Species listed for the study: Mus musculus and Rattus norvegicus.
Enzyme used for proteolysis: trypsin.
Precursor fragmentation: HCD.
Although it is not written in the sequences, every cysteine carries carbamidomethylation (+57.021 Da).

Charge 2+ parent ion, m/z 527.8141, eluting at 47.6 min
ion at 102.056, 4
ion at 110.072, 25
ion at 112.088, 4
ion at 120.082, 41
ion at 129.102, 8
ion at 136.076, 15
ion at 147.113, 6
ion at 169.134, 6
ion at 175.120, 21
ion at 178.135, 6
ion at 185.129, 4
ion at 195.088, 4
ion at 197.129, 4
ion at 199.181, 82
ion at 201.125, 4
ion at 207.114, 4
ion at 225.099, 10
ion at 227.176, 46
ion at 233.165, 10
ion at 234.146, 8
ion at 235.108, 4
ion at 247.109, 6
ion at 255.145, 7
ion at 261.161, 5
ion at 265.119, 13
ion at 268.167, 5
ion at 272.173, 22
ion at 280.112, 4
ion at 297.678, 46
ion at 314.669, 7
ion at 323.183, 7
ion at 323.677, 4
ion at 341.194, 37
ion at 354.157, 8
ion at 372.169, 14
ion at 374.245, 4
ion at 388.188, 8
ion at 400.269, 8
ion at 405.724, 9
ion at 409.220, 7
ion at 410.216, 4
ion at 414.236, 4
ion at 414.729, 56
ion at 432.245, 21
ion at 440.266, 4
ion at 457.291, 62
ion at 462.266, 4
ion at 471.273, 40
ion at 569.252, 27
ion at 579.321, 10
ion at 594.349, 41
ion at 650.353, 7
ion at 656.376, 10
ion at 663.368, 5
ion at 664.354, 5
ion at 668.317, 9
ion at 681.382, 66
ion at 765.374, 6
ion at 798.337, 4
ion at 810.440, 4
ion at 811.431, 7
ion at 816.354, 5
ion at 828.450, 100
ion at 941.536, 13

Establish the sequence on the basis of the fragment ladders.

The precursor ion (m/z 527.8141, charge 2+) has a neutral mass of 1053.614 Da.

From the C-terminus, the y series, with water plus one proton (19.018) as its origin:
y1 175.120: +156.102 = R
y2 272.173: +97.053 = P
y3 400.269: +128.096 = K
y4 457.291: +57.022 = G
y5 594.349: +137.058 = H
y6 681.382: +87.033 = S
y7 828.450: +147.068 = F
y8 941.536: +113.086 = L/I
Remaining mass between the last y ion and MH+: 113.08 = L/I

For the b series, read from the N-terminus and start from a proton (1.007):
b2 227.176: +226.169 = a gap consistent with L/I + L/I
b3 374.245: +147.069 = F

Match = ILFSHGKPR, mass (calc.) = 1053.608 Da. Caveat: nothing in these steps tells L from I.

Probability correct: 99%
Fragment ions:
110.072  H immonium
112.088  R-NH3 immonium
120.082  F immonium
175.120  y1
195.088  int. HG
199.181  a2
207.114  int. FS-CO
225.099  int. SH
227.176  b2
233.165  int. LF-CO
235.108  int. FS
255.145  y2-NH3
261.161  int. LF
272.173  y2
297.678  y5(2+)
323.183  int. HGK
341.194  y6(2+)
354.157  int. FSH-H2O
372.169  int. FSH
374.245  b3
400.269  y3
405.724  y7-H2O(2+)
410.216  int. SHGK
414.729  y7(2+)
432.245  b8-NH3(2+)
440.266  y4-NH3
457.291  y4
462.266  y8-H2O(2+)
471.273  y8(2+)
594.349  y5
663.368  y6-H2O
664.354  y6-NH3
681.382  y6
810.440  y7-H2O
811.431  y7-NH3
828.450  y7
941.536  y8